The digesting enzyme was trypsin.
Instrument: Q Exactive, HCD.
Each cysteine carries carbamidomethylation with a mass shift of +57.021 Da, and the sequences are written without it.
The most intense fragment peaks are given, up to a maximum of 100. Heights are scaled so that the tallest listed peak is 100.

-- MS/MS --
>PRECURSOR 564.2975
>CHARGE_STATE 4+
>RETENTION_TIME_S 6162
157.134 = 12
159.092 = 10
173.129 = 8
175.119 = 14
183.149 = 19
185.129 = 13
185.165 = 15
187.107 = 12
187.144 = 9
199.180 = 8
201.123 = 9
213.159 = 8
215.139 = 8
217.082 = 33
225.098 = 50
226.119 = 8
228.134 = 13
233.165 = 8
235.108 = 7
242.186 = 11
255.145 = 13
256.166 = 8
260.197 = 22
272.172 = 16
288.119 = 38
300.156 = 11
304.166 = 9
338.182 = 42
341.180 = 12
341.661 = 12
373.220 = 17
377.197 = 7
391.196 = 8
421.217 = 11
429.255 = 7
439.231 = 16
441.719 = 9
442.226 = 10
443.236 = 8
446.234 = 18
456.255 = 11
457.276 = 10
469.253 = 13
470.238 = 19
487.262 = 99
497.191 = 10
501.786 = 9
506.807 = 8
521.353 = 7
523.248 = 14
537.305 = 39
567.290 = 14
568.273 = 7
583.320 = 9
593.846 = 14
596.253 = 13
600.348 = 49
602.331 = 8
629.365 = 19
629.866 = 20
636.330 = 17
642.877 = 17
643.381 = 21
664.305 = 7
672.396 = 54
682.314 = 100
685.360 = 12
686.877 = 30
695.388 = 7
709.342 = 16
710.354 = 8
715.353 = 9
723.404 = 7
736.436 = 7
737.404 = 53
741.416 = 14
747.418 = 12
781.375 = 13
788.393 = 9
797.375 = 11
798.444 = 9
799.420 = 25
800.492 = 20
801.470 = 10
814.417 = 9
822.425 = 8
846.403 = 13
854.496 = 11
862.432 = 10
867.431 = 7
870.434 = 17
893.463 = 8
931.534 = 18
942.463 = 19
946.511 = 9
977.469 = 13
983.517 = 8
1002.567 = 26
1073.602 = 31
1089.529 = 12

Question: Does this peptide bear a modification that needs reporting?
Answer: The answer is no.

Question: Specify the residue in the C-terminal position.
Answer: It is lysine (K).

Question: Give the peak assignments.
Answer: y2 +LK 260.20, y6 672.40, y7 +K 800.49, y8 +M 931.53, y9 +A 1002.57, y9^2 501.79, y10 +A 1073.60, y10^2 537.31, y11^2 +I 593.85, y12^2 +A 629.37, y13^2 +D 686.88, y14^2 +T 737.40, b2 +SH 225.10, b3 +L 338.18, b4 +T 439.23, b5 +Q 567.29, b6 +D 682.31, b6^2 341.66, b7^2 +V 391.20, b8^2 +T 441.72, y2-H2O 242.19, y4-NH3^2 215.14, b4-H2O 421.22, b6-H2O 664.31, AIA internal 256.17, TDA internal 288.12, DAI internal 300.16, y12^2 isotope 629.87

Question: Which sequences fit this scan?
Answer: SHLTQDVTDAIAAMKPESVLK
Chance of being right: 0.99
Other contenders: none close

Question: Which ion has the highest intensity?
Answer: At m/z 682.314: b6, corresponding to the first 6 residues (SHLTQD), charge 1+.

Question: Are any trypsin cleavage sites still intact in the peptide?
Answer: Missed cleavages: none.

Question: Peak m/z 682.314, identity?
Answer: What appears at m/z 682.314 is b6, namely the first 6 residues (SHLTQD), charge 1+.

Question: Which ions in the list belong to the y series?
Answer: y2, y6, y7, y8, y9, y10, y11, y12, y13 and y14.